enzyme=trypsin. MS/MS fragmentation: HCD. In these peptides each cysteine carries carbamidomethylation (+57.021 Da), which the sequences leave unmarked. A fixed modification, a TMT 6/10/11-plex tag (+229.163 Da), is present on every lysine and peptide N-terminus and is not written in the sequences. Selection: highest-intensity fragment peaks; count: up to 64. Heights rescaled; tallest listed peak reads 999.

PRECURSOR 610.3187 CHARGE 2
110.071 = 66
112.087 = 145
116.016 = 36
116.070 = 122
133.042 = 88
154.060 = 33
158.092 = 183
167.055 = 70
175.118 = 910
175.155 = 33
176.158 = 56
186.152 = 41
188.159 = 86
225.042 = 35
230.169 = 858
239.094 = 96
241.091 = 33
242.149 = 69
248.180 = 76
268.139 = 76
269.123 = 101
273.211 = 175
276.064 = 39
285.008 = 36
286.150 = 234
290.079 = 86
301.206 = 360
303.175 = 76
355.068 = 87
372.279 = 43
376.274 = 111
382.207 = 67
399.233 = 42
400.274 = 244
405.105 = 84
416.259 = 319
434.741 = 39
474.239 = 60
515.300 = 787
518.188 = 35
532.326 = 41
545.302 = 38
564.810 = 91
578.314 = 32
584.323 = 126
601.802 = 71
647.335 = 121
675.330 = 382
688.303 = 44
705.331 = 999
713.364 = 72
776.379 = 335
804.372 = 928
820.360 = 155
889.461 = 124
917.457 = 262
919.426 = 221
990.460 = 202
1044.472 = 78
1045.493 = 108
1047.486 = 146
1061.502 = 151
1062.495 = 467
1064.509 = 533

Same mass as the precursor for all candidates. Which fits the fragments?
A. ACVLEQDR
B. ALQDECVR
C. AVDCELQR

Pick C, AVDCELQR.

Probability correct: 0.99
Peak identities:
ion	m/z
y5	705.331
b5	804.372
y1	175.118
tag ion	230.169
b3	515.300
b4	675.330
b1	301.206
a5	776.379
y3	416.259
b6	917.457
b2	400.274
y2-NH3	286.150
y7	919.426
y1-NH3	158.092
a1	273.211
y6	820.360
imm R-NH3	112.087
a6	889.461
a4	647.335
imm C(cam)	133.042
int(CE)	290.079
int(DCE)	405.105
y2	303.175
precursor-NH3²⁺	601.802
int(LQ)	242.149
y5-NH3	688.303
a2	372.279
y3-NH3	399.233
int(DC)	276.064
y4	545.302
int(DCEL)	518.188